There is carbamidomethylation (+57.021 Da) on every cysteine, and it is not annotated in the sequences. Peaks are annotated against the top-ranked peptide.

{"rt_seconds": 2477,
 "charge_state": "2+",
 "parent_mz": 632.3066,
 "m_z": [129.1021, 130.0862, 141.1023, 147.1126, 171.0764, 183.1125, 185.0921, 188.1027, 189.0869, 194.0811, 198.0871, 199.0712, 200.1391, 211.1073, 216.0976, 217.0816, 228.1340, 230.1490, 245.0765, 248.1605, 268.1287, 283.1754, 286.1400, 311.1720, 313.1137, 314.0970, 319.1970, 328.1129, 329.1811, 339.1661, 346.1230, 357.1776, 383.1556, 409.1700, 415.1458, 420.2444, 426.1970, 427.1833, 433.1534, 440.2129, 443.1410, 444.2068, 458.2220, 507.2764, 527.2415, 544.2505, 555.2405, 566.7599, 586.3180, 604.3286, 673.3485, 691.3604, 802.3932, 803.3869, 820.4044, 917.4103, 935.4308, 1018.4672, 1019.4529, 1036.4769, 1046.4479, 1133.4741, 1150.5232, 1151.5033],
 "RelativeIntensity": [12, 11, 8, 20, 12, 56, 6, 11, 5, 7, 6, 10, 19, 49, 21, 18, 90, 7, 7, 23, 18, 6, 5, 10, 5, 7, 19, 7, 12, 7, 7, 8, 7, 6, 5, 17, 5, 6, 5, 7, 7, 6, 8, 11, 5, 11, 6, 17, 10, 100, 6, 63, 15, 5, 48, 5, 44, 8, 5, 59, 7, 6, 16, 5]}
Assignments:
- y1, 147.1126
- y2, 248.1605
- y3, 319.1970
- y4, 420.2444
- y5, 507.2764
- y6, 604.3286
- y7, 691.3604
- y8, 820.4044
- y9, 935.4308
- y10, 1036.4769
- y11, 1150.5232
- b2, 228.1340
- b3, 329.1811
- b4, 444.2068
- y1-H2O, 129.1021
- y1-NH3, 130.0862
- y2-H2O, 230.1490
- y6-H2O, 586.3180
- y7-H2O, 673.3485
- y8-H2O, 802.3932
- y10-H2O, 1018.4672
- y10-NH3, 1019.4529
- y11-H2O++, 566.7599
- b2-NH3, 211.1073
- b3-H2O, 311.1720
- b4-H2O, 426.1970
- b4-NH3, 427.1833
- b5-H2O, 555.2405
- a2, 200.1391
- int. ST-H2O, 171.0764
- int. SP, 185.0921
- int. NT-CO, 188.1027
- int. ST, 189.0869
- int. NT-H2O, 198.0871
- int. TD-H2O, 199.0712
- int. NT, 216.0976
- int. TD, 217.0816
- int. DE, 245.0765
- int. PST-H2O, 268.1287
- int. PST, 286.1400
- int. TDE-H2O, 328.1129
- int. TDE, 346.1230
- int. PSTA, 357.1776
- int. TDES, 433.1534
- int. PSTAT, 458.2220
Potential peptides:
1. LNTDESPSTATK: very high
Chemical formula: C51H86N14O23
Mass error: -0.3 ppm
Matched intensity: 84%
Bond coverage: 11 of 11
Protein: Thioredoxin domain-containing protein (LOC100811845, I1M393)
Location: 133-144
Order taken from the database: none

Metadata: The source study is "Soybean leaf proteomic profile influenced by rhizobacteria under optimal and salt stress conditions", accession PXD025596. Source species: Glycine max. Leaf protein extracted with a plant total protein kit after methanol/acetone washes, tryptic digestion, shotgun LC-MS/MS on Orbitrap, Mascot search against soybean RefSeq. Digestion protease: trypsin. Acquisition was done on Q Exactive HF.